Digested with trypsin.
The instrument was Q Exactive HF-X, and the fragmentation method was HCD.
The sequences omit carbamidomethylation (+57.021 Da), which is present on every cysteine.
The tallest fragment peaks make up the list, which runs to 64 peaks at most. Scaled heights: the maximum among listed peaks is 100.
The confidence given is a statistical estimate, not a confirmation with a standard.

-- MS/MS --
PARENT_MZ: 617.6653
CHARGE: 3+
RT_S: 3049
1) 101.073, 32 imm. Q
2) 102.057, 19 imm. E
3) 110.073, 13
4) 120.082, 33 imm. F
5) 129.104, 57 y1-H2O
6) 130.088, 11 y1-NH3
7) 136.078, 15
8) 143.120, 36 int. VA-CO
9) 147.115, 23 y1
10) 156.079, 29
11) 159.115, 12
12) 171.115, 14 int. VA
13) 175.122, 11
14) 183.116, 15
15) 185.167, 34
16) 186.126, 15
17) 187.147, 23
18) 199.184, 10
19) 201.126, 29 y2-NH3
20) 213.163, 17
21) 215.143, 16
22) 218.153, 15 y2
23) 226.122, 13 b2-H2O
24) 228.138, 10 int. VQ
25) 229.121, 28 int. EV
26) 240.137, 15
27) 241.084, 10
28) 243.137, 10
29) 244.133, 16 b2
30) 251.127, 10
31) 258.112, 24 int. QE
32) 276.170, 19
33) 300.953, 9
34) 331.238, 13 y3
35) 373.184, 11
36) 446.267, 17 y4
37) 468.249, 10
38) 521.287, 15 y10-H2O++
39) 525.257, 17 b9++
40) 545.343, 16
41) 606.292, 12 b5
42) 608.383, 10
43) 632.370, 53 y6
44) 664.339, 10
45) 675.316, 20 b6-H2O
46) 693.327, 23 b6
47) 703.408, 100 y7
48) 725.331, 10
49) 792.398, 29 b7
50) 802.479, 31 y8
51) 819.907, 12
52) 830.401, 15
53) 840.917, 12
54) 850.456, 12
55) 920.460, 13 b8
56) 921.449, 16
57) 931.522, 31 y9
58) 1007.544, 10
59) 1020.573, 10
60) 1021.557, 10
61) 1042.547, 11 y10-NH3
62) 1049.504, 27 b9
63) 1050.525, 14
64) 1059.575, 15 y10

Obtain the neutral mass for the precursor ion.
1849.974 Da, found by subtracting 1.00728 from the m/z and multiplying the difference by 3.

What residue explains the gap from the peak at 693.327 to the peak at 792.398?
The gap comes to 99.071. The residue that fits is valine (V), residue mass 99.068.

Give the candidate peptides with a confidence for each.
DKFSQSVQEVASVDLAK
How sure: 99%

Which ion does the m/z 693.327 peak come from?
m/z 693.327 is identified as b6, representing the first 6 residues (DKFSQS), charge 1+.

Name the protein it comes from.
Flotillin (CKN69_01455, A0A2R7ZYP2, Carnobacterium divergens), residues 157 to 173; number of other genes with the same peptide: 2.